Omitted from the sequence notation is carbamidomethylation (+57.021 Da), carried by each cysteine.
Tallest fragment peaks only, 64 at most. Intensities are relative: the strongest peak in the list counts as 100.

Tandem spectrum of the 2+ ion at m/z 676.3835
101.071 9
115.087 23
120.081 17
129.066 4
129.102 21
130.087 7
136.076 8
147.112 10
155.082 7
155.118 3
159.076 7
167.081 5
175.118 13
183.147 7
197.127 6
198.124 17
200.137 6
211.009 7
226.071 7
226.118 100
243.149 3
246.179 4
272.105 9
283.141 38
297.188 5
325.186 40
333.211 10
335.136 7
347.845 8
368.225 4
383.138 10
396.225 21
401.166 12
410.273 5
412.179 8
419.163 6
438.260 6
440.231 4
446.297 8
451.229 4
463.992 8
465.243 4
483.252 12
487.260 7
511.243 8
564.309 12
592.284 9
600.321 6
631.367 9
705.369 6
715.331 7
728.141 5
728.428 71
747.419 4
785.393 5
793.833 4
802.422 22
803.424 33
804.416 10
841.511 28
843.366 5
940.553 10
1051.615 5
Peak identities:
ion	m/z
y1	147.112
y2	246.179
y3	333.211
y4	446.297
y6	631.367
y7	728.428
y8	841.511
y9	940.553
b4	412.179
b5	511.243
y1-H2O	129.102
y1-NH3	130.087
y10-NH3	1051.615
a2	159.076
a5	483.252
internal-PGQ	283.141
internal-PQV	325.186
internal-APQV	396.225
imm. Q	101.071
Possible identities:
1. DAPQVLPGQLSVK [99%]
PTMs: none; Elemental formula: C60H102N16O19; Mass error: +1.3 ppm; Matched intensity: 42%; Backbone bonds with an ion: 8 of 12; Protein: Regulating synaptic membrane exocytosis protein 1 (Rims1, Q99NE5); Observed mass: 1350.752 Da; Stretches of unproven order: D1-Q4, G8-Q9

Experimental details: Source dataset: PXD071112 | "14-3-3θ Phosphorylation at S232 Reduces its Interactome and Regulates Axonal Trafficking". Taxon: Mus musculus. Experimental condition: material: cerebral cortex; genotype: Cre control; sex: male; time: 3 months of age; extract: anti-14-3-3θ immunoprecipitation. The proteins had been digested by trypsin. Spectra were recorded on LTQ Orbitrap Velos using HCD fragmentation.